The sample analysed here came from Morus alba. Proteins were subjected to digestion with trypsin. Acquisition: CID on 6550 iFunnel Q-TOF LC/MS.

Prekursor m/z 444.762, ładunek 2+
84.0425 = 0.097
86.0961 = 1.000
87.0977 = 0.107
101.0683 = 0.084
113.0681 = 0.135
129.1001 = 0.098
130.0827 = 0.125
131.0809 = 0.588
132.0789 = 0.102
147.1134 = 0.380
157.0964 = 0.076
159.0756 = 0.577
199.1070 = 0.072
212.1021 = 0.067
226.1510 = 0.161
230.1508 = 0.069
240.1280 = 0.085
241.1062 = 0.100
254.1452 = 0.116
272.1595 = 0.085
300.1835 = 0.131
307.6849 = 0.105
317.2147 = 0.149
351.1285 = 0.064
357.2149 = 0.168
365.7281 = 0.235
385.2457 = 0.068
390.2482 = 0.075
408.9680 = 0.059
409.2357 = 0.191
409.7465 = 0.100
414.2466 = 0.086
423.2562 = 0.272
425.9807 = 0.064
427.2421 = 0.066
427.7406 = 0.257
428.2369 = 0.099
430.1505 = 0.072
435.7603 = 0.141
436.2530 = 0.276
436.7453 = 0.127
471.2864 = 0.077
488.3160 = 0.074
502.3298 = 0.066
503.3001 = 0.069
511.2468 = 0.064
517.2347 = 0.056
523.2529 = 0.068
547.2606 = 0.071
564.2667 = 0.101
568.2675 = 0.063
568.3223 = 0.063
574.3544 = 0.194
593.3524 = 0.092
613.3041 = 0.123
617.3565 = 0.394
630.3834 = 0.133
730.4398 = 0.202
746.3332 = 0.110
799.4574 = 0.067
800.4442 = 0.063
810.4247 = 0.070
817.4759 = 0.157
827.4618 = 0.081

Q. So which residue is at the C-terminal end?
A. Lysine, K.

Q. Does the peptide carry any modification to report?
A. Reportable modification: yes; carbamylation on K5.

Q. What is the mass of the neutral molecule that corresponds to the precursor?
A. 887.509 Da, i.e. (m/z − 1.00728) × 2.

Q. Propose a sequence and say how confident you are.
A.
1. ASIEK(+43.01)GIK (90%)

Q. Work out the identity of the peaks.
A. [(84.0425, "E-18 immonium"), (86.0961, "L/I immonium"), (87.0977, "L/I immonium M+1"), (129.1001, "y1-18"), (131.0809, "a2"), (147.1134, "y1"), (159.0756, "b2"), (254.1452, "b3-18"), (272.1595, "b3"), (300.1835, "y5-18^2"), (317.2147, "y3"), (357.2149, "y6-17^2"), (365.7281, "y6^2"), (409.2357, "y7^2"), (435.7603, "precursor-18^2"), (436.2530, "precursor-17^2"), (471.2864, "y4-17"), (488.3160, "y4"), (617.3565, "y5"), (730.4398, "y6"), (799.4574, "y7-18"), (800.4442, "y7-17"), (817.4759, "y7")]

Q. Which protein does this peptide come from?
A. Malate dehydrogenase (L484_018688, W9S9W9, Morus notabilis), residues 337 to 344.